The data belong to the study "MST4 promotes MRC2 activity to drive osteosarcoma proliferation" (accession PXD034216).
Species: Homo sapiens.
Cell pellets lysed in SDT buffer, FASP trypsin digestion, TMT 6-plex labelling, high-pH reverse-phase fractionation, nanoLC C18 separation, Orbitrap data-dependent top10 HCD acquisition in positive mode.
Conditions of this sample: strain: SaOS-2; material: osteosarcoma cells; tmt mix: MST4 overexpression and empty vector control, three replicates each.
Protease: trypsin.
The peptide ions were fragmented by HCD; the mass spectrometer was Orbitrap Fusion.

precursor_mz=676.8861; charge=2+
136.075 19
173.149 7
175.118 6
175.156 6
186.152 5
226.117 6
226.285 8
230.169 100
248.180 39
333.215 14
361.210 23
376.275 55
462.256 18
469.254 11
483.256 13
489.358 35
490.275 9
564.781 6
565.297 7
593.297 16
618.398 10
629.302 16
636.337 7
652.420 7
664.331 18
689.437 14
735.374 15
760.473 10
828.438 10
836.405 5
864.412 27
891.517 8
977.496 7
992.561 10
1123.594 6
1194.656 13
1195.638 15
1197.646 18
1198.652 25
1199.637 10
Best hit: (tmt)-MTMAAEIK(tmt), probability 0.99
Elemental formula: C53[13C]8H107N11[15N]2O16S2; Theoretical neutral mass: 1351.7609 Da; Bonds covered: 7 of 7; Termini: one end was not made by the enzyme
Peak annotations: 230.169 intact tag | 333.215 a(1) | 361.210 b(1) | 376.275 y(1) | 462.256 b(2) | 489.358 y(2) | 565.297 a(3) | 593.297 b(3) | 618.398 y(3) | 636.337 a(4) | 664.331 b(4) | 689.437 y(4) | 735.374 b(5) | 760.473 y(5) | 864.412 b(6) | 891.517 y(6) | 977.496 b(7) | 992.561 y(7)